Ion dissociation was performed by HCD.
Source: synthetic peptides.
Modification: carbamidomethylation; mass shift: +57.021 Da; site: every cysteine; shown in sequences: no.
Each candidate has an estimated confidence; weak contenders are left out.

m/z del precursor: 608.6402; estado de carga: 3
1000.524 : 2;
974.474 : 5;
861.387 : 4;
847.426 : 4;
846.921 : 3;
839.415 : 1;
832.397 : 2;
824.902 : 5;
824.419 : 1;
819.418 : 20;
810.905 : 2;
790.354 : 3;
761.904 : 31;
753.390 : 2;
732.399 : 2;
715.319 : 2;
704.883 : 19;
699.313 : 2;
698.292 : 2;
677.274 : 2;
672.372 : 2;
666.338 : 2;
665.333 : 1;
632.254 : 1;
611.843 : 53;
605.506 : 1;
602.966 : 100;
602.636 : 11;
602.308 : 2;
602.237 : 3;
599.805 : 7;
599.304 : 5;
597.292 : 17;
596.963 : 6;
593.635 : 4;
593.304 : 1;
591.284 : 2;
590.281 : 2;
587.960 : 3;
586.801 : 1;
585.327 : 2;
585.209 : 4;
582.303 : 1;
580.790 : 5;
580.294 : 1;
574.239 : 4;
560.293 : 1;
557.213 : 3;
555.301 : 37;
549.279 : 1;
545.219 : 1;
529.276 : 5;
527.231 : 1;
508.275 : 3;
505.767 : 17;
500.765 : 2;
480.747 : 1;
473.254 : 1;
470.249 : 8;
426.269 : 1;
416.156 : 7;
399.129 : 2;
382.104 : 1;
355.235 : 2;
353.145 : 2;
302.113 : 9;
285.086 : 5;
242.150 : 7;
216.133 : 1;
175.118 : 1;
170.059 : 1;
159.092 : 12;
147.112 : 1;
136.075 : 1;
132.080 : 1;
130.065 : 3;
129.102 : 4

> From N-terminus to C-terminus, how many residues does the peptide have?
Its length is 14 residues.

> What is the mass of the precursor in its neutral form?
A neutral mass of 1822.899 Da follows from (m/z − 1.00728) × 3.

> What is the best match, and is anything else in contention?
WDNWIVAPHRYNPR
How sure: confident

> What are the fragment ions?
Imm-Y = 136.075, Imm-W = 159.092, y1 = 175.118, b2 = 302.113, b3-NH3 = 399.129, b3 = 416.156, y7 2+ = 470.249, y8 2+ = 505.767, y12 3+ = 508.275, y4 = 549.279, y9 2+ = 555.301, a4 = 574.239, b4-NH3 = 585.209, b4 = 602.237, prec-H2O 3+ = 602.636, prec-NH3 3+ = 602.966, y10 2+ = 611.843, b5-NH3 = 698.292, y11 2+ = 704.883, b5 = 715.319, y12-NH3 2+ = 753.390, y12 2+ = 761.904, y13-NH3 2+ = 810.905, y13 2+ = 819.418